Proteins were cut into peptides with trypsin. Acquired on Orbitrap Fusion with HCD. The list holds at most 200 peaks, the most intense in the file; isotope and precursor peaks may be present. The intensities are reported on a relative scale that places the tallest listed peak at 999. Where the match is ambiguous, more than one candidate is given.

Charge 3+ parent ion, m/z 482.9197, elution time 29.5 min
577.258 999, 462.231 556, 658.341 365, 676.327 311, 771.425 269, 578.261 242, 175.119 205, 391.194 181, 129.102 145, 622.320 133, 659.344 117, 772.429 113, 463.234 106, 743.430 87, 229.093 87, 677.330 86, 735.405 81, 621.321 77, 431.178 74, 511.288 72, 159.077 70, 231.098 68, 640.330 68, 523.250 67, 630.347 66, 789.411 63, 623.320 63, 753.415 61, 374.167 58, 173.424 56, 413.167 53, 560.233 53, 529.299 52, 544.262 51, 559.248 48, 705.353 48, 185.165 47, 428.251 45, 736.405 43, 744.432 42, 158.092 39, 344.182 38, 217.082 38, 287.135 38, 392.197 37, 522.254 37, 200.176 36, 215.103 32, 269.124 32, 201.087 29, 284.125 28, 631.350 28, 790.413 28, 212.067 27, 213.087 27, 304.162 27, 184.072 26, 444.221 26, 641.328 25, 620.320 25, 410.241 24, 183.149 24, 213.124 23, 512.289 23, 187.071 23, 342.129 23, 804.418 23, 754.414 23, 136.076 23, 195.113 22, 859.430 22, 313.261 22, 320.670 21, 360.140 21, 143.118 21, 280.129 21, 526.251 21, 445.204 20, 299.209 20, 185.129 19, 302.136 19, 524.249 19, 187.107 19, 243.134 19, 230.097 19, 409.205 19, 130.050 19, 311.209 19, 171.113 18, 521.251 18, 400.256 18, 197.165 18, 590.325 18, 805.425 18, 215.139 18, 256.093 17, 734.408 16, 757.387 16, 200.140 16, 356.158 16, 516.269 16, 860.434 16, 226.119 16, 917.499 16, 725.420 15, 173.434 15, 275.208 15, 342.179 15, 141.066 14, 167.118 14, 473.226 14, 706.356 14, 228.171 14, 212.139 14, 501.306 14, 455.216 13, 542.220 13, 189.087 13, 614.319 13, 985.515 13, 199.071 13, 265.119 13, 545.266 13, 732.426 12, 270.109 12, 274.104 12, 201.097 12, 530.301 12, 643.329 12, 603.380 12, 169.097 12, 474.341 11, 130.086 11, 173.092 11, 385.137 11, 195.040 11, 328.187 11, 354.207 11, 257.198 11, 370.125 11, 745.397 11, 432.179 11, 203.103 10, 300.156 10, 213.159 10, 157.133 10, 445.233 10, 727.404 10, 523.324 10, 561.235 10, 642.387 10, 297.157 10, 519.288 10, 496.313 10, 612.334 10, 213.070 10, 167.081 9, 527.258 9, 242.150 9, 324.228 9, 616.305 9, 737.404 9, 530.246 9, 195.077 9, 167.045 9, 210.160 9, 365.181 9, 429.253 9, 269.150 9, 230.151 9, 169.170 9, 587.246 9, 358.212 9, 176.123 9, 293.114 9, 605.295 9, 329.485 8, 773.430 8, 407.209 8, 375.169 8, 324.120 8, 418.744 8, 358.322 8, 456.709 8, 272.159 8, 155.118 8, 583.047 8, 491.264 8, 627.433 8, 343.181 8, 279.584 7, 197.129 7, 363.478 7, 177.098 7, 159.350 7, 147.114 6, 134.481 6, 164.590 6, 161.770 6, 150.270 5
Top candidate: KVAETELVDASER [0.99]
Formula: C60H103N17O24
Matched intensity: 71%
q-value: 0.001
Residues whose order the peaks leave open: K1-V2
Assigned peaks:
int(AS-H2O): 141.07
int(VA-CO): 143.12
y1-NH3+: 158.09
int(AS): 159.08
int(VA): 171.11
int(AE-CO): 173.09
y1+: 175.12
y1+ 13C: 176.12
int(LV-CO): 185.17
int(DA): 187.07
int(VD-CO): 187.11
int(SE-CO): 189.09
int(SE-H2O): 199.07
a2+: 200.18
int(AE): 201.09
int(ET-CO): 203.10
b2-H2O+: 210.16
int(ET-H2O): 213.09
int(LV): 213.16
int(VD): 215.10
int(EL-CO): 215.14
int(SE): 217.08
b2+: 228.17
int(ET): 231.10
int(EL): 243.13
int(DAS-H2O): 256.09
int(DAS): 274.10
y5-H2O++: 280.13
int(AET-H2O): 284.13
y2-NH3+: 287.14
b3+: 299.21
int(VAE): 300.16
int(AET): 302.14
y2+: 304.16
b6-H2O++: 320.67
int(LVD): 328.19
int(ETE-H2O): 342.13
int(TEL): 344.18
int(ETE): 360.14
y3-NH3+: 374.17
y3-NH3+ 13C: 375.17
y3+: 391.19
y3+ 13C: 392.20
a4+: 400.26
b4-H2O+: 410.24
b4+: 428.25
b4+ 13C: 429.25
int(AETE): 431.18
int(AETE) 13C: 432.18
y4-H2O+: 444.22
y4-NH3+: 445.20
y4+: 462.23
y4+ 13C: 463.23
int(ETEL): 473.23
a5+: 501.31
b5-H2O+: 511.29
b5-H2O+ 13C: 512.29
b5+: 529.30
b5+ 13C: 530.30
y5-H2O+: 559.25
y5-NH3+: 560.23
y5-NH3+ 13C: 561.24
y5+: 577.26
y5+ 13C: 578.26
a6+: 630.35
a6+ 13C: 631.35
b6-H2O+: 640.33
b6-H2O+ 13C: 641.33
b6+: 658.34
b6+ 13C: 659.34
y6+: 676.33
y6+ 13C: 677.33
a7+: 743.43
a7+ 13C: 744.43
b7-H2O+: 753.42
b7-H2O+ 13C: 754.41
b7+: 771.43
b7+ 13C: 772.43
b7+ 13C2: 773.43
y7+: 789.41
y7+ 13C: 790.41
b9+: 985.52